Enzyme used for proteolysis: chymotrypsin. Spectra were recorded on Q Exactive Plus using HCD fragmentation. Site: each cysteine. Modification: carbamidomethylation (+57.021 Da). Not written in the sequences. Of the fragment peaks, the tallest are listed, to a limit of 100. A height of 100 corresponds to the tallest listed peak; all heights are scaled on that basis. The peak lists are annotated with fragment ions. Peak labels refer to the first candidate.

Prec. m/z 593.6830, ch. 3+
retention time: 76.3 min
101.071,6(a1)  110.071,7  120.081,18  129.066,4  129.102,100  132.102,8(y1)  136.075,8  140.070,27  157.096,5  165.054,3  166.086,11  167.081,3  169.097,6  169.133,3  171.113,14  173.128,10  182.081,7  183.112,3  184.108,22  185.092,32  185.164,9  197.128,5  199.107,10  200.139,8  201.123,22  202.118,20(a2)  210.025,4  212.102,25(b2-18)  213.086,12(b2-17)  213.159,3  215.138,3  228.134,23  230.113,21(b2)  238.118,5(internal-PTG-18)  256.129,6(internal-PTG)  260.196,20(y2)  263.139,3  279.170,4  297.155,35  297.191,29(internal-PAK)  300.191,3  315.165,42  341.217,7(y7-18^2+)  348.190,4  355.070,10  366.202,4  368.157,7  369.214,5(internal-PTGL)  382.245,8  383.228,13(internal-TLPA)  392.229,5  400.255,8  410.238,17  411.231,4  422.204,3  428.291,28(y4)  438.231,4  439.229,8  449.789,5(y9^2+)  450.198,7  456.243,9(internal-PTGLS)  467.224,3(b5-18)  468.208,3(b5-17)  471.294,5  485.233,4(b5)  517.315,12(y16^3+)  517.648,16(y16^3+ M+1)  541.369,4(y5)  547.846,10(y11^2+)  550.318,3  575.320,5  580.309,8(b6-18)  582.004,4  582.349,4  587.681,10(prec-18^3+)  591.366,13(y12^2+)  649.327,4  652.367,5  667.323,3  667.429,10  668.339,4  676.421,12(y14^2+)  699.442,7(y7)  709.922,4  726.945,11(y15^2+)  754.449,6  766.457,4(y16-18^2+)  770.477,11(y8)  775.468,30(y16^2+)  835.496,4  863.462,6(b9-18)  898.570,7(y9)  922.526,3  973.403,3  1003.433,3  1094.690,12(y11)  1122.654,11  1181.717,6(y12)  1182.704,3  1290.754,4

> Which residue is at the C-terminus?
Leucine or isoleucine (L/I)

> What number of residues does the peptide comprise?
18 residues.

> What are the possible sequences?
QTPTGLSPVKAGTLPAKL [99%]